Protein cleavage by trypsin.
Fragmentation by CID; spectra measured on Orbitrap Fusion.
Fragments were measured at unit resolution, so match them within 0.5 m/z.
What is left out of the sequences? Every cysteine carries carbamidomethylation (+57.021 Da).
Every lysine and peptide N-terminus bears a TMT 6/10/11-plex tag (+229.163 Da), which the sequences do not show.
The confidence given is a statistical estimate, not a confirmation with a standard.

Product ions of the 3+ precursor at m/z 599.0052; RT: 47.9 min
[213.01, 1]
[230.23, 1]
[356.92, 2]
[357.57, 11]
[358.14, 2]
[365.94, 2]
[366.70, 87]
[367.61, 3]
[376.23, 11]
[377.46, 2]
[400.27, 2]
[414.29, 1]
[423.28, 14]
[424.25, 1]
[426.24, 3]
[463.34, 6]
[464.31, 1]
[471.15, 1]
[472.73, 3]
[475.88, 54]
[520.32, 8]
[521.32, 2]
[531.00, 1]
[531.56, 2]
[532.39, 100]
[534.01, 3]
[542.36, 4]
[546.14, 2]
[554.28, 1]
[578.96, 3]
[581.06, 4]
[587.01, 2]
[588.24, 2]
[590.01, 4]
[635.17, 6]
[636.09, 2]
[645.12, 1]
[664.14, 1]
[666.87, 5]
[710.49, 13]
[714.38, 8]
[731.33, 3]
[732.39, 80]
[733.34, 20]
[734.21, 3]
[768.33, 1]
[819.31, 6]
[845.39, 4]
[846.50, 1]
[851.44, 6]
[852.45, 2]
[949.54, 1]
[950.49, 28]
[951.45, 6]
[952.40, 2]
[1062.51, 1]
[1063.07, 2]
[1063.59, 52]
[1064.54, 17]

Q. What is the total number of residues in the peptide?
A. Residue count: 12.

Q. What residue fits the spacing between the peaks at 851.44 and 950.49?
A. Observed 99.05, residue mass 99.07, matched to valine (V).

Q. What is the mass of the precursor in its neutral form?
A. Result 1793.994 Da; calc: (m/z − 1.00728) × 3.

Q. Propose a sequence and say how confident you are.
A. TDLEYVLPDGSK
Certainty: secure, 99%

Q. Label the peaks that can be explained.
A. y1 = 376.23, y2 = 463.34, y3 = 520.32, y5 = 732.39, y5++ = 366.70, y6 = 845.39, y6++ = 423.28, y7++ = 472.73, b5 = 851.44, b6 = 950.49, b6++ = 475.88, b7 = 1063.59, b7++ = 532.39, b11++ = 710.49, y5-H2O = 714.38, y2 isotope = 464.31, y3 isotope = 521.32, y5 isotope = 733.34, y6 isotope = 846.50, b5 isotope = 852.45, b6 isotope = 951.45, b7 isotope = 1064.54

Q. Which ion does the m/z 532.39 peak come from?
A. Assignment for m/z 532.39: b7++, i.e. the first 7 residues (TDLEYVL), charge 2+.

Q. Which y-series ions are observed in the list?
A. y1, y2, y3, y5, y6 and y7.

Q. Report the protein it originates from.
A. Mannonate dehydratase (uxuA, Q8XEG9), residues 113 to 124.

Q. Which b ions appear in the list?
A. b5, b6, b7 and b11.